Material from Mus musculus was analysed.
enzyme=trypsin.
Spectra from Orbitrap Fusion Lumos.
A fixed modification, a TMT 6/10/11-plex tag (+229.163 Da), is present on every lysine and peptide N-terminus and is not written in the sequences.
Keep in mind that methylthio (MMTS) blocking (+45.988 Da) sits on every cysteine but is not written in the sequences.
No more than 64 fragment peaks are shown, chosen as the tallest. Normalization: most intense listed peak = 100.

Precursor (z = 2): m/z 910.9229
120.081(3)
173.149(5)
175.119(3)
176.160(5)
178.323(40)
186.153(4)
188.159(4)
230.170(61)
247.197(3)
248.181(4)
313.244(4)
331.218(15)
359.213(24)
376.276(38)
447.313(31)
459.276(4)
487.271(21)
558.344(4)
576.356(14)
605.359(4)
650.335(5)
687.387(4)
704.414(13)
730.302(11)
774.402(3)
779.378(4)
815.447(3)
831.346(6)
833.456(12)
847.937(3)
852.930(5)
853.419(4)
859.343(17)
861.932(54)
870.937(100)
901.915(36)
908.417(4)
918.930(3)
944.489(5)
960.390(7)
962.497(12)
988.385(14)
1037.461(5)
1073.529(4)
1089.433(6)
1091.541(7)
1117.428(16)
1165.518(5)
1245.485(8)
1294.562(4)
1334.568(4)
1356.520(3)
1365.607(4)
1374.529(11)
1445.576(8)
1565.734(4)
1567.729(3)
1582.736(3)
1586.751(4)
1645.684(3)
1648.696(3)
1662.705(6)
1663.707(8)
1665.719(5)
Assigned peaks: 376.276 [y1], 447.313 [y2], 576.356 [y3], 704.414 [y4], 833.456 [y5], 962.497 [y6], 1091.541 [y7], 1334.568 [y8], 359.213 [b1], 487.271 [b2], 730.302 [b3], 859.343 [b4], 988.385 [b5], 1117.428 [b6], 1245.485 [b7], 1374.529 [b8], 1445.576 [b9], 558.344 [y3-H2O], 687.387 [y4-NH3], 815.447 [y5-H2O], 944.489 [y6-H2O], 1073.529 [y7-H2O], 1356.520 [b8-H2O], 331.218 [a1], 459.276 [a2], 831.346 [a4], 960.390 [a5], 1089.433 [a6], 861.932 [parent-H3PO4^2+], 901.915 [parent-H2O^2+], 230.170 [cleaved tag]
Interpretation: EQY[Phospho]EEEQEAK
Conf.: confident
Formula: C69[13C]8H120N15[15N]2O31P | Mass error: +1.6 ppm | Bonds covered: 9 of 9 | Measured neutral mass: 1819.831 Da